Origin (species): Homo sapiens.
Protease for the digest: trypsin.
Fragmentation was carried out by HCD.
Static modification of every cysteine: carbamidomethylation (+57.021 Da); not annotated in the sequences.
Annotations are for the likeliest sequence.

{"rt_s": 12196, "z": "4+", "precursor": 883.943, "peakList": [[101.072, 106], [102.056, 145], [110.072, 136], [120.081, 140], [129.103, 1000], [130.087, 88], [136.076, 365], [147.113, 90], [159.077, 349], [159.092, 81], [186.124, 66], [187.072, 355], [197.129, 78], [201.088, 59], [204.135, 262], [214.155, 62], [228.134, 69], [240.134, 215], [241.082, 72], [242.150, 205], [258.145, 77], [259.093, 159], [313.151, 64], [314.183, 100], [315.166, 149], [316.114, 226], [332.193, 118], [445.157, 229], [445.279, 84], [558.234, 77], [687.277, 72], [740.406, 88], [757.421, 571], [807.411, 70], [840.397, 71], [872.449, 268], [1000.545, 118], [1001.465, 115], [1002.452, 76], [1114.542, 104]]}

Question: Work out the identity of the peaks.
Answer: y(1) +K 147.113, y(2) +G 204.135, y(3) +Q 332.193, y(4) +L 445.279, y(7) +PTN 757.421, y(8) +D 872.449, y(9) +K 1000.545, y(15)++ 840.397, b(2) +DA 187.072, b(3) +E 316.114, b(4) +E 445.157, b(8) 1001.465, b(9) +I 1114.542, y(1)-H2O 129.103, y(1)-NH3 130.087, y(2)-H2O 186.124, y(3)-H2O 314.183, y(3)-NH3 315.166, a(2) 159.077, internal AE 201.088, internal IQ-CO 214.155, internal NL 228.134, internal EK-H2O 240.134, internal EE-H2O 241.082, internal IQ 242.150, internal EK 258.145, internal EE 259.093, internal PTN 313.151, Q immonium 101.072, E immonium 102.056, Y immonium 136.076, W immonium 159.092

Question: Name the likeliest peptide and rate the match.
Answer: {"DAEELEKWIQEKLQIASDENYKDPTNLQGK": "99%"}

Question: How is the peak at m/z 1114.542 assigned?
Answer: Peak at m/z 1114.542, assigned b(9): the first 9 residues (DAEELEKWI), charge 1+.

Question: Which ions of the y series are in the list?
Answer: y1, y2, y3, y4, y7, y8, y9 and y15.

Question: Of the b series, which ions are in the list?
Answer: b2, b3, b4, b8 and b9.